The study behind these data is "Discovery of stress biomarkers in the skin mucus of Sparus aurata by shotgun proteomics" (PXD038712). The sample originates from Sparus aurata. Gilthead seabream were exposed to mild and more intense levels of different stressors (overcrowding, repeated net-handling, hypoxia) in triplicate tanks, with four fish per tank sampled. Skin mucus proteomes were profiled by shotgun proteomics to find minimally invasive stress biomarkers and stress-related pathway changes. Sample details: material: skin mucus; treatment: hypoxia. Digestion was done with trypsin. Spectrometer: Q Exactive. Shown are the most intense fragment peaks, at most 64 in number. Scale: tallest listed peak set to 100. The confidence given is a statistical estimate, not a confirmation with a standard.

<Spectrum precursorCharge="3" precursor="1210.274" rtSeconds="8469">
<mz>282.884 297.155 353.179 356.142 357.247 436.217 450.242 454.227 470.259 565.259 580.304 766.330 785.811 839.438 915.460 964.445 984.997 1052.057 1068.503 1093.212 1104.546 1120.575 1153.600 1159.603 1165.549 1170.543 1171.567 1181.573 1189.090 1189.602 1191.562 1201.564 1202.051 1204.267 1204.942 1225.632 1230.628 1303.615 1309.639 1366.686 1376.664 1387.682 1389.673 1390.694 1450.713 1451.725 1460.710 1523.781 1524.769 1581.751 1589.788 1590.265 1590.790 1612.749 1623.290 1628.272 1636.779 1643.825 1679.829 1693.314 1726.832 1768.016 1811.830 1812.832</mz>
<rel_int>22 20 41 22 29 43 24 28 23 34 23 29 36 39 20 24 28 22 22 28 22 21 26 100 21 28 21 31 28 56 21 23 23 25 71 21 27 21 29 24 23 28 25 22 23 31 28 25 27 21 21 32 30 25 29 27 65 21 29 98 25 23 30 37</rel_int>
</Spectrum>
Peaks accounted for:
357.247: y3
839.438: y15++
984.997: y18++
1120.575: y21++
1189.090: y22++
1366.686: y26++
1451.725: y28++
1523.781: y30++
353.179: b3
454.227: b4
1068.503: b11
1181.573: b12
1389.673: b14
1460.710: b15
1309.639: b26++
1636.779: b32++
1693.314: b33++
436.217: b4-H2O
565.259: b5-H2O
766.330: b8-H2O
1628.272: b32-NH3++
1204.267: precursor-H2O+++
356.142: internal-PEE
1189.602: y22++ isotope
Possible identities:
1. [Gln->pyro-Glu]-QIQTEGSGLGNLAHATVSGFPADNLRPEEVAEIPK	0.90
Share of listed intensity explained: 43%; Bonds covered: 15 of 34; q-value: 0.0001; Protein: Extended synaptotagmin 1 (ESYT1, A0A671Y6R8); Protein positions: 1366-1400; Taxon: Sparus aurata